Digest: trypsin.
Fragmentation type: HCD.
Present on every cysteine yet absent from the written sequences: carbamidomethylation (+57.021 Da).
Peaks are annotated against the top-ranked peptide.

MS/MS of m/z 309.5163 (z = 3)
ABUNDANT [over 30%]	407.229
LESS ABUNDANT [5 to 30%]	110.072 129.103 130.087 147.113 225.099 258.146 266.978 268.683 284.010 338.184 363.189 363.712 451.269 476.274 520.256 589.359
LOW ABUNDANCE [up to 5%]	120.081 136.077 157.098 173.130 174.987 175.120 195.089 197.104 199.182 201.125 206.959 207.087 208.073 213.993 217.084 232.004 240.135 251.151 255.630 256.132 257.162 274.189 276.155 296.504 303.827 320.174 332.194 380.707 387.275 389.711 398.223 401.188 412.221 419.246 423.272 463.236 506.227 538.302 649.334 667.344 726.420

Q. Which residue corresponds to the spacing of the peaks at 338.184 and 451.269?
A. For a gap of 113.085, the match is leucine or isoleucine (L/I), with residue mass 113.084.

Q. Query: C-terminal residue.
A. Lysine, K.

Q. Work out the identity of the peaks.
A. 407.23 = y7 2+; 225.10 = int. SH; 589.36 = y5; 338.18 = b3; 363.19 = y3; 363.71 = y6 2+; 147.11 = y1; 476.27 = y4; 129.10 = y1-H2O; 130.09 = y1-NH3; 451.27 = b4; 110.07 = imm H; 258.15 = y2-H2O; 398.22 = y7-H2O 2+; 197.10 = int. SH-CO; 173.13 = a2; 320.17 = b3-H2O; 276.16 = y2; 423.27 = a4; 217.08 = int. SE; 251.15 = int. HL; 201.13 = b2; 726.42 = y6; 207.09 = int. SH-H2O

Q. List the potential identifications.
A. LSHLLSEK
How sure: secure

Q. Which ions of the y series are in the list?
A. y1, y2, y3, y4, y5, y6 and y7.

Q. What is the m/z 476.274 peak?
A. Assignment for m/z 476.274: y4, i.e. the last 4 residues (LSEK), charge 1+.

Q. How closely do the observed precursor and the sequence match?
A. The theoretical value, m/z 309.5150, yields a relative error of +4.1 ppm.

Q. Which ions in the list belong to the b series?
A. b2, b3 and b4.